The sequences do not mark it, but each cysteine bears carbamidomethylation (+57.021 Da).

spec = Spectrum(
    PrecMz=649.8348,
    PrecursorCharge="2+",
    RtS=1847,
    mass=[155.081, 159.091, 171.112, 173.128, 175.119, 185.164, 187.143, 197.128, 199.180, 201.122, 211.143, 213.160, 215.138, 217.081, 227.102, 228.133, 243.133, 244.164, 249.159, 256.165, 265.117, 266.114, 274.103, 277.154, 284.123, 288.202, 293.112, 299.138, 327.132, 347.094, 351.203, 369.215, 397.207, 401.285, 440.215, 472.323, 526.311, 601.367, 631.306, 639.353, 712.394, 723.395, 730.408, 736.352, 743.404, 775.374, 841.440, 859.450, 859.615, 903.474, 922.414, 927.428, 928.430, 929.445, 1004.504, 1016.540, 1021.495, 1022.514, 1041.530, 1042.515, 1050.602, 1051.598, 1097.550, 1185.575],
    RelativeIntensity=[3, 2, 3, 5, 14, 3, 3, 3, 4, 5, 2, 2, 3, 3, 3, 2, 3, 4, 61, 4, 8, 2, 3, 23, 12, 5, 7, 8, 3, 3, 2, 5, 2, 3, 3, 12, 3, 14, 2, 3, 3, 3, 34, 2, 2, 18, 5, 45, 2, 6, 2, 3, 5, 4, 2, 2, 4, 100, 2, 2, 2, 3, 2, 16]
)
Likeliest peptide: LYYEEEALLR (firm)
Theoretical neutral mass: 1297.6554 Da; Bond coverage: 9 of 9; Observed mass: 1297.655 Da; Residues the ladder does not order: none
Annotation: 175.119: y_1+ +R; 288.202: y_2+ +L; 401.285: y_3+ +L; 472.323: y_4+ +A; 601.367: y_5+ +E; 730.408: y_6+ +E; 859.450: y_7+ +E; 1022.514: y_8+ +Y; 1185.575: y_9+ +Y; 277.154: b_2+ +LY; 440.215: b_3+ +Y; 712.394: y_6-H2O+; 841.440: y_7-H2O+; 1004.504: y_8-H2O+; 249.159: a_2+; 265.117: internal-YE-CO; 293.112: internal-YE; 299.138: internal-YY-CO; 327.132: internal-YY

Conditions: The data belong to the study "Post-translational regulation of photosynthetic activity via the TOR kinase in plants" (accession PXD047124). The sample comes from Nicotiana benthamiana. Recorded for this sample: material: leaf; treatment: biotin labelling; extract: streptavidin enrichment of biotinylated proteins. Digestion protease: trypsin. Spectra were acquired by HCD fragmentation; the instrument was Q Exactive.